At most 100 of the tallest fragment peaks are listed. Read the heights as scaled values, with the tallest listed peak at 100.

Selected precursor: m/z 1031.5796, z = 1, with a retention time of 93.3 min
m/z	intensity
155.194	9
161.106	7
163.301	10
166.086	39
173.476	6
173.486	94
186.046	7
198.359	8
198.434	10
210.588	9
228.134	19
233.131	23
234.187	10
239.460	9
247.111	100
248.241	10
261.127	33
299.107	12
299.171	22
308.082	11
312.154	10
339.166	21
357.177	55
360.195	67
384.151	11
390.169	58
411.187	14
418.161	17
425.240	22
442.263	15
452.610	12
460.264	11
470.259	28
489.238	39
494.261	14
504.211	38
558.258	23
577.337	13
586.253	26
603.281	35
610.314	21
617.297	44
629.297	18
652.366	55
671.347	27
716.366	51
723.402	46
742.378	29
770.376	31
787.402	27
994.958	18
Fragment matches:
| m/z | ion |
|---|---|
| 247.11 | b2 |
| 360.20 | b3 |
| 390.17 | int. M[Oxidation]LE |
| 357.18 | int. LEN |
| 652.37 | b6-CH4SO |
| 716.37 | b6 |
| 723.40 | b7-CH4SO |
| 489.24 | b4 |
| 504.21 | int. M[Oxidation]LEN |
| 603.28 | b5 |
| 770.38 | b7-NH3 |
| 470.26 | int. LENL |
| 787.40 | b7 |
| 586.25 | b5-NH3 |
| 299.17 | int. NLA |
| 425.24 | b4-CH4SO |
| 339.17 | int. LEN-H2O |
Call: VM[Oxidation]LENLALL (50%); else VM[Oxidation]LENLALI (50%)
I/L variants: identical fragment masses.
Precursor neutral mass: 1030.572 Da

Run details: Sampled organism(s): Homo sapiens. Which protease was used? None; the peptides were measured undigested. MS used: Orbitrap Fusion.